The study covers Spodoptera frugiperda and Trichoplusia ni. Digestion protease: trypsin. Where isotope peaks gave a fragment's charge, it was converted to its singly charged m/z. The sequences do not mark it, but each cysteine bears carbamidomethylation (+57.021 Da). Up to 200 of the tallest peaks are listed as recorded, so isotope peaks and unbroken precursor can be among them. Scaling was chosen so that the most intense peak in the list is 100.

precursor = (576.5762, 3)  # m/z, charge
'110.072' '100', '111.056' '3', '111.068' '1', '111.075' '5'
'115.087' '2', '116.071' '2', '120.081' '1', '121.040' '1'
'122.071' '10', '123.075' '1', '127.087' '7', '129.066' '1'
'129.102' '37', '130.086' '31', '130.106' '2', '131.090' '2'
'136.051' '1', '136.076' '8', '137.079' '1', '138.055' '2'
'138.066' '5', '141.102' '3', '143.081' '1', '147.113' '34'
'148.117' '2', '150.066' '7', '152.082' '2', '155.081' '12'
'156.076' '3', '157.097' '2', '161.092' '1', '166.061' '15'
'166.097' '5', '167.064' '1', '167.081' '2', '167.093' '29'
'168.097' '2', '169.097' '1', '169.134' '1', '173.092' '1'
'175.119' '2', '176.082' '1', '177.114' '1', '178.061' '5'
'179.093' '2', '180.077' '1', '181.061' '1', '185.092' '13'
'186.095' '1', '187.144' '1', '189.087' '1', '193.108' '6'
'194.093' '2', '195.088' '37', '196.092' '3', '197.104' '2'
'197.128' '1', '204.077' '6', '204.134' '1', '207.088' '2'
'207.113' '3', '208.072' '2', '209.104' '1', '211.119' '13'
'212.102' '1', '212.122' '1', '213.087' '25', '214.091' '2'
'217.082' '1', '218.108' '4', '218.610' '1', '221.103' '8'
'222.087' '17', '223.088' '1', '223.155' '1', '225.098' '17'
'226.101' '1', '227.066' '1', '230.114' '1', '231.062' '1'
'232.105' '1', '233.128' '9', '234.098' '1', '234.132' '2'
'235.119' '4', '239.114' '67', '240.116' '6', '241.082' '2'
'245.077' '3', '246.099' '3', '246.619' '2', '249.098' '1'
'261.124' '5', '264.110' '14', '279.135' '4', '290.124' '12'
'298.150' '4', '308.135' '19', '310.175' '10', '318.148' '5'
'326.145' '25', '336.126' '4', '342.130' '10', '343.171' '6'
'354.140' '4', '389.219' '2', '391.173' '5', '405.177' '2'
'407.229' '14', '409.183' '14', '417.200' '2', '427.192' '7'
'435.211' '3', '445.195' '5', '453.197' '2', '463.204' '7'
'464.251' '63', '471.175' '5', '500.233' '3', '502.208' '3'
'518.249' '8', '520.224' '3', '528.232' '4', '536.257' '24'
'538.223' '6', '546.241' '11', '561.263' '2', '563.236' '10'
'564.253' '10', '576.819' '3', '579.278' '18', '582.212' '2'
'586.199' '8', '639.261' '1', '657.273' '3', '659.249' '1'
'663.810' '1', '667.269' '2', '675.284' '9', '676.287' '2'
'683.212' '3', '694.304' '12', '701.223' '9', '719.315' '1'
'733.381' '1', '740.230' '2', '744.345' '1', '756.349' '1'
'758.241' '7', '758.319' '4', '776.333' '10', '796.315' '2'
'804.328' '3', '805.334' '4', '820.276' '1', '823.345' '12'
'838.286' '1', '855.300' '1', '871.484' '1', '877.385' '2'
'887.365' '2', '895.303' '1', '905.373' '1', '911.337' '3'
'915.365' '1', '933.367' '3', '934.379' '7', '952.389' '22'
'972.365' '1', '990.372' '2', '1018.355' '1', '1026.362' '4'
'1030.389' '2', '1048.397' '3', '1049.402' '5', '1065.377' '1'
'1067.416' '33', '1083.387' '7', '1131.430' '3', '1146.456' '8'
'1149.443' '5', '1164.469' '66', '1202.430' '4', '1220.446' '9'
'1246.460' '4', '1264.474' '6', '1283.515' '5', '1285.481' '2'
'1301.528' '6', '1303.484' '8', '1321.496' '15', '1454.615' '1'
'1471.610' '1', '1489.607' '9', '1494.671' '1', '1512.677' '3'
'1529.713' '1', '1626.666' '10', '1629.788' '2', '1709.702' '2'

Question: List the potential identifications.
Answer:
1. THSTHPDEEDDGPYK, probability 0.99

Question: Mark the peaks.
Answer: 110.072 immonium H | 111.056 b2-H2O^2+ | 111.075 immonium H isotope | 127.087 internal GP-CO | 129.102 y1-H2O | 130.086 y1-NH3 | 130.106 y1-H2O isotope | 131.090 y1-NH3 isotope | 136.076 immonium Y | 137.079 immonium Y isotope | 147.113 y1 | 148.117 y1 isotope | 155.081 internal GP | 161.092 internal ST-CO | 185.092 internal PD-CO | 186.095 internal PD-CO isotope | 189.087 internal ST | 197.104 internal HS-CO | 207.088 internal HS-H2O | 211.119 a2 | 212.122 a2 isotope | 213.087 internal PD | 214.091 internal PD isotope | 217.082 internal DE-CO | 221.103 b2-H2O | 225.098 internal HS | 226.101 internal HS isotope | 227.066 internal DE-H2O | 231.062 internal DD | 233.128 internal PY-CO | 234.132 internal PY-CO isotope | 235.119 internal HP | 239.114 b2 | 240.116 b2 isotope | 245.077 internal DE | 261.124 internal PY | 298.150 a3 | 308.135 b3-H2O | 310.175 y2 | 326.145 b3 | 342.130 internal PDE | 389.219 y3-H2O | 407.229 y3 | 409.183 b4-H2O | 427.192 b4 | 463.204 internal HSTH | 464.251 y4 | 471.175 internal PDEE | 536.257 a5 | 546.241 b5-H2O | 561.263 y5-H2O | 564.253 b5 | 579.278 y5 | 586.199 internal PDEED | 694.304 y6 | 701.223 internal PDEEDD | 758.319 b7-H2O | 776.333 b7 | 805.334 y7-H2O | 823.345 y7 | 877.385 a8 | 887.365 b8-H2O | 905.373 b8 | 934.379 y8-H2O | 952.389 y8 | 1049.402 y9-H2O | 1067.416 y9 | 1131.430 b10-H2O | 1146.456 y10-H2O | 1149.443 b10 | 1164.469 y10 | 1246.460 b11-H2O | 1264.474 b11 | 1283.515 y11-H2O | 1301.528 y11 | 1303.484 b12-H2O | 1321.496 b12 | 1471.610 y13-H2O | 1489.607 y13 | 1626.666 y14

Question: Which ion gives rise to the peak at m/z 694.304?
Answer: m/z 694.304 corresponds to y6, i.e. the last 6 residues (DDGPYK), charge 1+.

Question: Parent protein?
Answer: DNA-directed RNA polymerase subunit (LOC118270285, A0A2H1W8D6, Spodoptera frugiperda), residues 595 to 609; number of other genes with the same peptide: 1.

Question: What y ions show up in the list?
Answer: y1, y2, y3, y4, y5, y6, y7, y8, y9, y10, y11, y13 and y14.